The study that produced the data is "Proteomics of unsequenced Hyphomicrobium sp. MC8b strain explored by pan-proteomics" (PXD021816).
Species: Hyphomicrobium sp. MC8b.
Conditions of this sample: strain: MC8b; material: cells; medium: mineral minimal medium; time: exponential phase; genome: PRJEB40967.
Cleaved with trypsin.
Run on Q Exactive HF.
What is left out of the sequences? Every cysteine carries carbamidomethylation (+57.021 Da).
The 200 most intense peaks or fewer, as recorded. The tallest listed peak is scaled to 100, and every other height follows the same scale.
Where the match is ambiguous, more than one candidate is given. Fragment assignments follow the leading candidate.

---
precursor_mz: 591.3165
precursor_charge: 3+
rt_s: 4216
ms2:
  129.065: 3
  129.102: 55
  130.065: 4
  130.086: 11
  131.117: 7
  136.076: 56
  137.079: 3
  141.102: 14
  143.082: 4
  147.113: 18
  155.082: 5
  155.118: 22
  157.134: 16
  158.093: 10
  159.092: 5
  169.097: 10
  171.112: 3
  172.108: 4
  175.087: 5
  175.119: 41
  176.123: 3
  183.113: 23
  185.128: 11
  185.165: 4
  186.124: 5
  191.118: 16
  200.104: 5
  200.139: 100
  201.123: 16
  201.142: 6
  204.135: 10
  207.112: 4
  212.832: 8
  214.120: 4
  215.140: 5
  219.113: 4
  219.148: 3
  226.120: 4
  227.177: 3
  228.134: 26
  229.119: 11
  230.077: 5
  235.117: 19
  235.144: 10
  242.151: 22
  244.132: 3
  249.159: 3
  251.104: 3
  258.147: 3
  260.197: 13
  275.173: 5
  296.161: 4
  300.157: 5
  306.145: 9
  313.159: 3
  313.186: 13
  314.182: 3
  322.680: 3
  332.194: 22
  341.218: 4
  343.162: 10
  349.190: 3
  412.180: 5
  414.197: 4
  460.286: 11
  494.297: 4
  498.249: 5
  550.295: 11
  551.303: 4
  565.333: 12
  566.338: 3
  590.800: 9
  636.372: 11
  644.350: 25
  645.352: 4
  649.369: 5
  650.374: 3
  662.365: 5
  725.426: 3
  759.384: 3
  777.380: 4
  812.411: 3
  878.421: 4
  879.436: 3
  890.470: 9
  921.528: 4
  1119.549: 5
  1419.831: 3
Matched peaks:
129.102	y(1)-H2O
130.086	y(1)-NH3
147.113	y(1)
159.092	imm(W)
186.124	y(2)-H2O
200.139	a(2)
201.142	a(2) isotope
204.135	y(2)
228.134	b(2)
258.147	y(3)-NH3
275.173	y(3)
313.186	internal IQA
314.182	y(4)-H2O
332.194	y(4)
341.218	b(3)
343.162	internal LND
414.197	internal ALND
460.286	y(5)
636.372	b(6)-NH3
662.365	y(6)
759.384	y(7)-H2O
777.380	y(7)
890.470	y(8)
1119.549	y(10)
Candidates:
  NIIQALNDLDW[+15.9949]KGAGK (confidence 0.90)
Modified residues: oxidation on W11
Chemical formula: C78H126N22O25
Monoisotopic mass: 1770.9264 Da
Precursor error: +0.7 ppm
Explained intensity: 39%
Bonds covered: 11 of 15
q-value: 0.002
Protein: Citryl-CoA lyase (HYPDE_38943, N0B8U3)
Residues: 58-73
Precursor neutral mass: 1770.928 Da